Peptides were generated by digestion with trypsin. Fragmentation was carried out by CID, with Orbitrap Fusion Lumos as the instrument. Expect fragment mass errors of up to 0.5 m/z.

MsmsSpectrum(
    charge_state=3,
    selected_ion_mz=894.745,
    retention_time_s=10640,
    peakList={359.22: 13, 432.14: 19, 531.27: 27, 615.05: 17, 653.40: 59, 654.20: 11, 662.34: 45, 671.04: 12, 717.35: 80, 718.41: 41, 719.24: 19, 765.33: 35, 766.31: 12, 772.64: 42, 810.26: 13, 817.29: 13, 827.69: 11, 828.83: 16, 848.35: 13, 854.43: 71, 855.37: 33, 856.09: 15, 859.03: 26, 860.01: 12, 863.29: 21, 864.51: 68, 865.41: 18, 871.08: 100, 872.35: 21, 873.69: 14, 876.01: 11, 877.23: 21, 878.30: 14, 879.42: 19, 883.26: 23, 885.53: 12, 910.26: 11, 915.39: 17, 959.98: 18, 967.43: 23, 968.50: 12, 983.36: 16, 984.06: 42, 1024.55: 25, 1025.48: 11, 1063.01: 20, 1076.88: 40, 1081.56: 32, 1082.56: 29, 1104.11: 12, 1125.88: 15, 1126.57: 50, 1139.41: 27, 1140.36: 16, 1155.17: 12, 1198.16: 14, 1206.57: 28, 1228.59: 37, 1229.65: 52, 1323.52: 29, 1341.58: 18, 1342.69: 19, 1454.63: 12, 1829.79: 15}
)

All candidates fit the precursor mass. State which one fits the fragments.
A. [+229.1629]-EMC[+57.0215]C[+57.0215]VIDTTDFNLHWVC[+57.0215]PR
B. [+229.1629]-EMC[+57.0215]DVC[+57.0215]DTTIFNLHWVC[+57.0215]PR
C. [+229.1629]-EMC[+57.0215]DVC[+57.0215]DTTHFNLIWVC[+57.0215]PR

Answer: B, [+229.1629]-EMC[+57.0215]DVC[+57.0215]DTTIFNLHWVC[+57.0215]PR.

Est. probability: 99%
Interpreted peaks:
y3	432.14
y4	531.27
y5	717.35
y6	854.43
y7	967.43
y8	1081.56
y9	1228.59
y9++	615.05
y12++	772.64
y14++	910.26
b1	359.22
b4	765.33
b5	864.51
b6	1024.55
b7	1139.41
b9	1341.58
b10	1454.63
b13++	915.39
b14++	983.36
b15++	1076.88
b16++	1125.88
b9-H2O	1323.52
b9-H2O++	662.34
y5 isotope	718.41
b4 isotope	766.31
y6 isotope	855.37
b5 isotope	865.41
y7 isotope	968.50
b6 isotope	1025.48
b7 isotope	1140.36